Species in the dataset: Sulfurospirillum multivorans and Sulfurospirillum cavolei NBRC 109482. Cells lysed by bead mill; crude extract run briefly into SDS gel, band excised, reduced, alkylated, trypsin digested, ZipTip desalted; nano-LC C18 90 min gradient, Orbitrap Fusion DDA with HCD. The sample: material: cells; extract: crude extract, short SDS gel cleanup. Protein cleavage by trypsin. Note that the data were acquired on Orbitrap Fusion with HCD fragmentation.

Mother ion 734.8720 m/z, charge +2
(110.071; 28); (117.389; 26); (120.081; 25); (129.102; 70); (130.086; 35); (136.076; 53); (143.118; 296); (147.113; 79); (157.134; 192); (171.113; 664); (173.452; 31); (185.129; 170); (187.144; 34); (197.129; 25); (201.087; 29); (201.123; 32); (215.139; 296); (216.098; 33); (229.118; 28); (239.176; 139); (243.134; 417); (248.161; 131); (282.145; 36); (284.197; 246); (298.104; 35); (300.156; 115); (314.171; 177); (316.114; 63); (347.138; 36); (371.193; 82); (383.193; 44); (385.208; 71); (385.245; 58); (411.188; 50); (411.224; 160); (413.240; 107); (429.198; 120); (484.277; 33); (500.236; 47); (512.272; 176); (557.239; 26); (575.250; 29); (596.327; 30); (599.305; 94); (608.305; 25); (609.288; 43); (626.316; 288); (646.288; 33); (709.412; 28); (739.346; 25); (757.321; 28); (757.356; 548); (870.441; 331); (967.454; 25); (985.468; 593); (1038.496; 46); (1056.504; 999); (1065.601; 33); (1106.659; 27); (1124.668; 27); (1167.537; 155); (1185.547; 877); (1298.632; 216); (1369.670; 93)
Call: VAIEADIMNTYTK (99%)
Molecular formula: C64H105N15O22S
Monoisotopic mass: 1467.7279 Da
Precursor mass error: +1.0 ppm
Intensity explained: 91%
Bond coverage: 12 of 12
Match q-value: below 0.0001
Protein match: Isocitrate dehydrogenase [NADP] (icd, A0AA86ANI6)
Measured neutral mass: 1467.729 Da
Stretches of unproven order: none
Peak annotations:
mz,ion
129.102,y1-H2O
130.086,y1-NH3
136.076,immonium Y
143.118,a2
147.113,y1
157.134,int. AI-CO
171.113,b2
185.129,int. AI
201.087,int. EA
201.123,int. DI-CO
215.139,int. IE-CO
216.098,int. NT
229.118,int. DI
243.134,int. IE
248.161,y2
284.197,b3
298.104,int. EAD-H2O
300.156,int. ADI
314.171,int. AIE
316.114,int. EAD
347.138,int. MNT
385.208,int. AIEA
385.245,a4
411.224,y3
413.240,b4
429.198,int. IEAD
484.277,b5
512.272,y4
599.305,b6
608.305,y5-H2O
609.288,y5-NH3
626.316,y5
739.346,y6-H2O
757.356,y6
870.441,y7
967.454,y8-H2O
985.468,y8
1038.496,y9-H2O
1056.504,y9
1167.537,y10-H2O
1185.547,y10
1298.632,y11
1369.670,y12